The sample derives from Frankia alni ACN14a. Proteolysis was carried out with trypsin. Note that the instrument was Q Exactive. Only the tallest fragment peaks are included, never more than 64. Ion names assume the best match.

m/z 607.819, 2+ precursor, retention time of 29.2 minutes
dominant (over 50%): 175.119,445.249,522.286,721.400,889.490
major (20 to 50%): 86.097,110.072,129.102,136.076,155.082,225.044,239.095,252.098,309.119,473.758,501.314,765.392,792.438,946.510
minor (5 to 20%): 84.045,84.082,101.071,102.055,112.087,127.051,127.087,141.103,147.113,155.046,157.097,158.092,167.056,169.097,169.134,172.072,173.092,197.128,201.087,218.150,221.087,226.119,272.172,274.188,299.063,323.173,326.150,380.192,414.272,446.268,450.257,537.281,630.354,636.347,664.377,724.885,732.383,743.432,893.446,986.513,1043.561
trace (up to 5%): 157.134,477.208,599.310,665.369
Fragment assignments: 175.119 y1; 274.188 y2; 501.314 y5; 664.377 y6; 721.400 y7; 792.438 y8; 889.490 y9; 445.249 y9++; 946.510 y10; 473.758 y10++; 1043.561 y11; 522.286 y11++; 172.072 b2; 326.150 b4; 158.092 y1-NH3; 155.046 b2-NH3; 252.098 b3-NH3; 309.119 b4-NH3; 477.208 b6-NH3; 599.310 parent-NH3++; 127.087 internal PG-CO; 141.103 internal PA-CO; 155.082 internal PG; 169.097 internal PA; 226.119 internal GPA; 323.173 internal PGPA; 380.192 internal PGPAG; 112.087 imm R-NH3; 136.076 imm Y
First choice: GNPGPAGYGAVVR
Chance of being right: 99%
Competing matches: none found
Modifications: none; Formula: C53H83N17O16; Theoretical neutral mass: 1213.6204 Da; Matched intensity: 62%; Cleavages seen: 9 of 12; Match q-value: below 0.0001; From protein: Bifunctional protein (Ribonuclease H/phosphoglycerate mutase) (FRAAL2221, Q0RNL6); Position in protein: 33-45; Measured neutral mass: 1213.623 Da; Residues whose order the peaks leave open: G1-N2, G9-V11